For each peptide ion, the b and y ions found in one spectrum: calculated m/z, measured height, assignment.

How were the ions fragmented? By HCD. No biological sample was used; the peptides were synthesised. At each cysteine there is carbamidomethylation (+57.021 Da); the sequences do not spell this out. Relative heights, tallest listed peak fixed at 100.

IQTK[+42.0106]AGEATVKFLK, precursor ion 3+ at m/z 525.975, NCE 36
147.113 = 69 y1; 204.136 = 1 y3 2+; 242.150 = 100 b2; 257.155 = 5 b4 2+; 260.197 = 39 y2
292.674 = 2 b5 2+; 317.718 = 5 y5 2+; 321.184 = 1 b6 2+; 343.198 = 54 b3; 368.242 = 14 y6 2+
403.760 = 18 y7 2+; 407.265 = 67 y3; 468.282 = 4 y8 2+; 496.792 = 23 y9 2+; 513.303 = 7 b4
532.311 = 27 y10 2+; 535.360 = 81 y4; 617.364 = 20 y11 2+; 634.429 = 37 y5; 641.362 = 6 b6
658.864 = 5 b12 2+; 667.888 = 18 y12 2+; 735.476 = 42 y6; 770.404 = 4 b7; 806.513 = 47 y7
935.556 = 12 y8; 992.578 = 65 y9; 1063.615 = 83 y10; 1233.720 = 6 y11

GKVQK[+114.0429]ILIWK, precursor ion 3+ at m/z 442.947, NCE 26
147.113 = 20 y1; 186.124 = 19 b2; 280.184 = 11 y4 2+; 285.192 = 7 b3; 328.198 = 22 b5 2+
333.192 = 57 y2; 336.726 = 4 y5 2+; 384.740 = 15 b6 2+; 413.251 = 27 b4; 441.282 = 6 b7 2+
446.276 = 67 y3; 457.795 = 26 y6 2+; 559.360 = 100 y4; 571.358 = 7 y8 2+; 635.406 = 7 y9 2+
655.389 = 29 b5; 672.444 = 35 y5; 768.473 = 16 b6; 881.557 = 9 b7; 914.582 = 6 y6

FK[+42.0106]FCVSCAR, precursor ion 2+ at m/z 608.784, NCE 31
175.119 = 3 y1; 246.156 = 1 y2; 318.181 = 36 b2; 406.187 = 3 y3; 465.250 = 6 b3
493.219 = 16 y4; 535.250 = 6 y8 2+; 592.287 = 12 y5; 752.318 = 34 y6; 899.386 = 100 y7
1069.492 = 3 y8